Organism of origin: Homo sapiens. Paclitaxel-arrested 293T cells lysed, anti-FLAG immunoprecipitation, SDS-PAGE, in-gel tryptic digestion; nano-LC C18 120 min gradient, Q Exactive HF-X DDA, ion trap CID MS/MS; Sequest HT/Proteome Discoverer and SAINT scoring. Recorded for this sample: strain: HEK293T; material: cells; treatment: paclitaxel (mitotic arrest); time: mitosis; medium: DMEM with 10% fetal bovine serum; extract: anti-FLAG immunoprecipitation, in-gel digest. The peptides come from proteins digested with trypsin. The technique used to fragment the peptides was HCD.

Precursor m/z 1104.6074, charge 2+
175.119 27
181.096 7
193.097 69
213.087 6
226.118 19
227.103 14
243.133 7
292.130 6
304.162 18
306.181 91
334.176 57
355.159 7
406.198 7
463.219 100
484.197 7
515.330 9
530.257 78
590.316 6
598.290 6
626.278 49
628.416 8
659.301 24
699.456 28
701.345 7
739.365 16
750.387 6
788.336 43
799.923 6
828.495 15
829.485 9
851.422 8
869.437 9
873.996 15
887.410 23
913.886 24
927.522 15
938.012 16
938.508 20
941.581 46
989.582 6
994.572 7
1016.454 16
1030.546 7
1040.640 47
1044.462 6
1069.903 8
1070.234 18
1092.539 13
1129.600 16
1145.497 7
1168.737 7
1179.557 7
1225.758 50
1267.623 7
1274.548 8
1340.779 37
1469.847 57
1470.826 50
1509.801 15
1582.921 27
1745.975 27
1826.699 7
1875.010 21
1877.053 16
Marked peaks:
175.12	y1
193.10	a1
243.13	int. LE
306.18	a2
334.18	b2
406.20	int. LEY
463.22	b3
515.33	y4
598.29	a4
626.28	b4
628.42	y5
699.46	y6
739.37	b5
828.50	y7
938.01	y16^2
938.51	y16^2 M+1
941.58	y8
994.57	y17^2
1040.64	y9
1168.74	y10
1225.76	y11
1267.62	b10
1340.78	y12
1469.85	y13
1582.92	y14
1745.98	y15
1875.01	y16
Candidates: {"(cam)-YLEYLEDGKVLEALQVLR": "high, 90%"}
Chemical formula: C101H162N24O31; Precursor mass error: +7.5 ppm; Share of listed intensity explained: 61%; Backbone bonds with an ion: 15 of 17; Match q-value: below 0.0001; From protein: WD repeat-containing protein 26 (WDR26, Q9H7D7); Position in protein: 220-237; Precursor neutral mass: 2207.200 Da; Residues the ladder does not order: Q15-L17